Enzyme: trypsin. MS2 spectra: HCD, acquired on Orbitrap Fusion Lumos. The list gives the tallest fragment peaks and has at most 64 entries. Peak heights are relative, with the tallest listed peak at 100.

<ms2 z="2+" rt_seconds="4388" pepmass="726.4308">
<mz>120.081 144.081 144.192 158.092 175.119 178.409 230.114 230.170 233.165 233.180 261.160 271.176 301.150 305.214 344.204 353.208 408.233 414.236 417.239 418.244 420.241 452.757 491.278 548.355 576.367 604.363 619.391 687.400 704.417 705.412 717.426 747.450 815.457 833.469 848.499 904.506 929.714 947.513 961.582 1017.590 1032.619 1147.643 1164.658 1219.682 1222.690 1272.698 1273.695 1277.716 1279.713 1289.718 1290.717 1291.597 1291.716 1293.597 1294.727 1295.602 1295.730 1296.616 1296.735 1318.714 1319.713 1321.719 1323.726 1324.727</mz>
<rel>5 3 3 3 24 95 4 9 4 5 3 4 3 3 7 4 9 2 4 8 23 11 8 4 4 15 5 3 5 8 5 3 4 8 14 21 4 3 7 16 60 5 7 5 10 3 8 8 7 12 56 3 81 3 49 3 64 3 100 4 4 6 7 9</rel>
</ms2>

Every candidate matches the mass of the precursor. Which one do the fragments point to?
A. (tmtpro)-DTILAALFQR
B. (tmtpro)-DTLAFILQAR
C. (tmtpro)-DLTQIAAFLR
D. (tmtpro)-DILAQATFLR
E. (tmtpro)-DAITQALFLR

It's E: (tmtpro)-DAITQALFLR. Matches among the b and y ions: 6 for A, 5 for B, 5 for C, 5 for D and 15 for E.

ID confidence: secure, 99%
Matched peaks: {"175.119": "y1", "548.355": "y4", "619.391": "y5", "747.450": "y6", "848.499": "y7", "961.582": "y8", "1032.619": "y9", "420.241": "b1", "491.278": "b2", "604.363": "b3", "705.412": "b4", "833.469": "b5", "904.506": "b6", "1017.590": "b7", "1164.658": "b8", "158.092": "y1-NH3", "271.176": "y2-NH3", "418.244": "y3-NH3", "687.400": "b4-H2O", "815.457": "b5-H2O", "576.367": "a3", "717.426": "prec-H2O²⁺", "301.150": "int(TQA)", "414.236": "int(AITQ)", "120.081": "F immonium", "305.214": "cleaved tag"}